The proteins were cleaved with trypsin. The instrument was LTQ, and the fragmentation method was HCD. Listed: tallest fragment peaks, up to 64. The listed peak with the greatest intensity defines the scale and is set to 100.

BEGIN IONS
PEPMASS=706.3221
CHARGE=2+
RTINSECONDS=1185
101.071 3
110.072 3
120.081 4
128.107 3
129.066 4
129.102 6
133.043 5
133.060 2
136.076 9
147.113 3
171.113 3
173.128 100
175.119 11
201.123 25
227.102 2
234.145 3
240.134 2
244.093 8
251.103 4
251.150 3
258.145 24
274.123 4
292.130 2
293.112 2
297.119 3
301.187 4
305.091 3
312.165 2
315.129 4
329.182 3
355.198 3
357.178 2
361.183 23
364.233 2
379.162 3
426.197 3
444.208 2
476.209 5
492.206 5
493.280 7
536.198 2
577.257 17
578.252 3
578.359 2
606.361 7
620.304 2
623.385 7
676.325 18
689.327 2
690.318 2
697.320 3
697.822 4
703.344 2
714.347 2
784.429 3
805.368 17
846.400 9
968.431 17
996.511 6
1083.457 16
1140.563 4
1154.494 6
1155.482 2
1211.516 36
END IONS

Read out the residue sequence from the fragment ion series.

With a charge of 2+, the precursor at m/z 706.3221 amounts to 1410.630 Da as a neutral molecule.

For the y series, read from the C-terminus and start from water plus a proton (19.018):
y1 175.119: +156.101 = R
y? 361.183: +186.064 = a gap (could be W, or A + D, or E + G, in either order)
y? 476.209: +115.026 = D
y? 577.257: +101.048 = T
y? 676.325: +99.068 = V
y? 805.368: +129.043 = E
y? 968.431: +163.063 = Y
y? 1083.457: +115.026 = D
y? 1154.494: +71.037 = A
y? 1211.516: +57.022 = G
From the end of the y ladder to the whole peptide (MH+): 200.12 = a gap (could be L/I + S, or T + V, in either order)

b series (read from the N-terminus; start 1.007, a proton):
b2 201.123: +200.116 = a gap (could be L/I + S, or T + V, in either order)
b3 258.145: +57.022 = G
b4 329.182: +71.037 = A
b5 444.208: +115.026 = D

That gives {200.116}GADYEVTD{186.064}R; these steps do not settle the rest.

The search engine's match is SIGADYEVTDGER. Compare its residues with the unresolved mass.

- SI: calculated 200.116, observed 200.116
- GE: calculated 186.064, observed 186.064
The whole peptide comes to 1410.626 Da, against 1410.630 measured.

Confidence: 99%
What each peak is: [(173.128, "a(2)"), (1211.516, "y(11)"), (201.123, "b(2)"), (258.145, "b(3)"), (361.183, "y(3)"), (676.325, "y(6)"), (577.257, "y(5)"), (805.368, "y(7)"), (968.431, "y(8)"), (1083.457, "y(9)"), (175.119, "y(1)"), (136.076, "Imm-Y"), (244.093, "int GAD"), (1154.494, "y(10)"), (476.209, "y(4)"), (301.187, "a(4)"), (697.822, "parent-H2O++ isotope"), (129.066, "int GA"), (329.182, "b(4)"), (426.197, "b(5)-H2O"), (101.071, "int GA-CO"), (697.320, "parent-H2O++"), (171.113, "int IG"), (240.134, "b(3)-H2O"), (444.208, "b(5)"), (293.112, "int YE"), (357.178, "int IGAD")]